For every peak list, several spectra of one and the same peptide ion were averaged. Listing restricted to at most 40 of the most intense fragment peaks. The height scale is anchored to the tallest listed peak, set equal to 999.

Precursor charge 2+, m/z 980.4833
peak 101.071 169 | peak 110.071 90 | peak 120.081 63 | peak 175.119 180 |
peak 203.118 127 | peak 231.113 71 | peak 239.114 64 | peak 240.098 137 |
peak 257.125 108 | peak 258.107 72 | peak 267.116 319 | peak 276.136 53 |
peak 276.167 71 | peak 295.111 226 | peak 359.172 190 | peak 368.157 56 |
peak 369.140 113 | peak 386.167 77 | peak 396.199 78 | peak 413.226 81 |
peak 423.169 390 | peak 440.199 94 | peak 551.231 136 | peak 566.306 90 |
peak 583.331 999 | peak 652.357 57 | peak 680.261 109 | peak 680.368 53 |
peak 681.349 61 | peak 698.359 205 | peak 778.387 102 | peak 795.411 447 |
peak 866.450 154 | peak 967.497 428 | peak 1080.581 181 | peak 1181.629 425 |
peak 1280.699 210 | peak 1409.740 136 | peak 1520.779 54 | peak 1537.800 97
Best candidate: M[Oxidation]FQQEVTITAPN[Deamidated]GLHTR (prob. 99%)
PTMs: oxidation on M1 and deamidation on N12
Chemical formula: C84H134N24O28S
Calculated monoisotopic mass: 1958.9520 Da
Explained intensity: 91%
Cleavages seen: 14 of 16
Protein's organism: Escherichia coli
Stretches of unproven order: M1-F2, G13-L14
Fragment assignments:
  175.119 y1
  276.167 y2
  413.226 y3
  583.331 y5
  698.359 y6
  795.411 y7
  866.450 y8
  967.497 y9
  1080.581 y10
  1181.629 y11
  1280.699 y12
  1409.740 y13
  1537.800 y14
  295.111 b2
  423.169 b3
  551.231 b4
  396.199 y3-NH3
  566.306 y5-NH3
  778.387 y7-NH3
  1520.779 y14-NH3
  231.113 b2-CH4SO
  359.172 b3-CH4SO
  267.116 a2
  239.114 HT internal
  240.098 QE-H2O internal
  257.125 QQ internal
  258.107 QE internal
  276.136 FQ internal
  368.157 QQE-H2O internal
  386.167 QQE internal
  101.071 Imm-Q
  110.071 Imm-H
  120.081 Imm-F

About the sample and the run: The sample under study is from Escherichia coli. For these spectra the fragmentation method was HCD.